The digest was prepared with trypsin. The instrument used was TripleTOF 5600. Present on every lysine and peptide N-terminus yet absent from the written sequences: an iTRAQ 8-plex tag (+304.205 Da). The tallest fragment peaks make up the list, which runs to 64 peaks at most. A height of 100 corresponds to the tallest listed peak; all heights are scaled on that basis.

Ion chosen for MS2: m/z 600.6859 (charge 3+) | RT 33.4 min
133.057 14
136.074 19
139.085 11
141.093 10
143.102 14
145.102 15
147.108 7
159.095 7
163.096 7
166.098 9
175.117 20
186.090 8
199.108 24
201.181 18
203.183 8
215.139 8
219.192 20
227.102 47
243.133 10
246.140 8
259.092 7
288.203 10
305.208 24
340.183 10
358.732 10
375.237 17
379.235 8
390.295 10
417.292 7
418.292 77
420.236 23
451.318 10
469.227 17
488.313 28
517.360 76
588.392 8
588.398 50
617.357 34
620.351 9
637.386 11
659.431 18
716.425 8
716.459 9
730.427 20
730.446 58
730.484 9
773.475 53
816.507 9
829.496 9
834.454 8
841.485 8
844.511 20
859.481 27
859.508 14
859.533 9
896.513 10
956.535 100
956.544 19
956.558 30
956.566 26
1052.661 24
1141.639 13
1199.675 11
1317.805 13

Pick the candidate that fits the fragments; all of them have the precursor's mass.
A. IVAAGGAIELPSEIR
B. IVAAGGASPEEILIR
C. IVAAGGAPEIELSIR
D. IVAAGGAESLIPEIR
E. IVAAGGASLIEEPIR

It's C: IVAAGGAPEIELSIR.

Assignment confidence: 0.99
Peak assignments: y(1) at 175.117, y(2) at 288.203, y(3) at 375.237, y(4) at 488.313, y(5) at 617.357, y(6) at 730.446, y(7) at 859.481, y(8) at 956.544, y(11) at 1141.639, b(1) at 418.292, b(2) at 517.360, b(3) at 588.398, b(4) at 659.431, b(5) at 716.459, b(6) at 773.475, b(7) at 844.511, y(7)-H2O at 841.485, a(1) at 390.295, int(PE-CO) at 199.108, int(EI-CO) at 215.139, int(PE) at 227.102, int(EI) at 243.133, int(PEI) at 340.183, int(PEIE) at 469.227, tag ion at 305.208